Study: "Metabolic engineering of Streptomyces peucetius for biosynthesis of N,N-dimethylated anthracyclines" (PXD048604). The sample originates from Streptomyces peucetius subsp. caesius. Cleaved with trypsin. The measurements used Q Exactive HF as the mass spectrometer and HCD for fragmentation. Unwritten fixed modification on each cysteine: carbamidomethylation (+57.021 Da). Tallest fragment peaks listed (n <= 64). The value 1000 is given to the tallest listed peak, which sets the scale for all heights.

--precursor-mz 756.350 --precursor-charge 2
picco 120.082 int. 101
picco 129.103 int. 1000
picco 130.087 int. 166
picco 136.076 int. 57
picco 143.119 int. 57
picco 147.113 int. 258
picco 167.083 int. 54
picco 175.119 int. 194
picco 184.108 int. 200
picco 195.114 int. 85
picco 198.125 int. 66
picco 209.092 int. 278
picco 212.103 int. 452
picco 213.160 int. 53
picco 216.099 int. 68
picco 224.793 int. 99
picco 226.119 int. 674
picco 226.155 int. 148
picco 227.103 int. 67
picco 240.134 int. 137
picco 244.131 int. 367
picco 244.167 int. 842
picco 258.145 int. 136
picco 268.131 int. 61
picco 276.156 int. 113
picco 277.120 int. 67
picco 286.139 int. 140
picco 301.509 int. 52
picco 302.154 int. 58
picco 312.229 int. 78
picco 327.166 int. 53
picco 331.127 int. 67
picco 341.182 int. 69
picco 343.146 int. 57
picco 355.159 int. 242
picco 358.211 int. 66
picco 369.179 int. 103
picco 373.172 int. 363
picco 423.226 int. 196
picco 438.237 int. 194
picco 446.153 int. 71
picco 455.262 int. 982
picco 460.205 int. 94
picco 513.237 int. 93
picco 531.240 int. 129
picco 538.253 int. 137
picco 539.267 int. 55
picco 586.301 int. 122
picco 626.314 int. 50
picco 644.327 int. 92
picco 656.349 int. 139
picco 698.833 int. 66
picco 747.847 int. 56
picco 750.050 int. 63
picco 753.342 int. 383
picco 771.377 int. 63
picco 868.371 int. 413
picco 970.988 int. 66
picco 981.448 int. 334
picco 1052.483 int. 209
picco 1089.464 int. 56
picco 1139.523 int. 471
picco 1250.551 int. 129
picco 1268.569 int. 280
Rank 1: DKESAIDSQDFEK
Probability: 0.99
Calculated monoisotopic mass: 1510.6787 Da
Matched intensity: 57%
Cleavages seen: 11 of 12
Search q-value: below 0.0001
From protein: ATP-dependent Clp protease ATP-binding subunit (OGH68_20580, A0ABY6ICN5)
Position in protein: 430-442
Protein's organism: Streptomyces peucetius
Precursor neutral mass: 1510.685 Da
Fragment assignments:
m/z 120.082: imm F
m/z 129.103: y1-H2O
m/z 130.087: y1-NH3
m/z 147.113: y1
m/z 216.099: int SQ
m/z 226.119: b2-H2O
m/z 227.103: b2-NH3
m/z 244.131: b2
m/z 258.145: y2-H2O
m/z 276.156: y2
m/z 277.120: int FE
m/z 331.127: int DSQ
m/z 355.159: b3-H2O
m/z 373.172: b3
m/z 423.226: y3
m/z 446.153: int DSQD
m/z 460.205: b4
m/z 513.237: b5-H2O
m/z 531.240: b5
m/z 538.253: y4
m/z 626.314: b6-H2O
m/z 644.327: b6
m/z 698.833: y12++
m/z 753.342: y6
m/z 868.371: y7
m/z 981.448: y8
m/z 1052.483: y9
m/z 1089.464: b10
m/z 1139.523: y10
m/z 1250.551: y11-H2O
m/z 1268.569: y11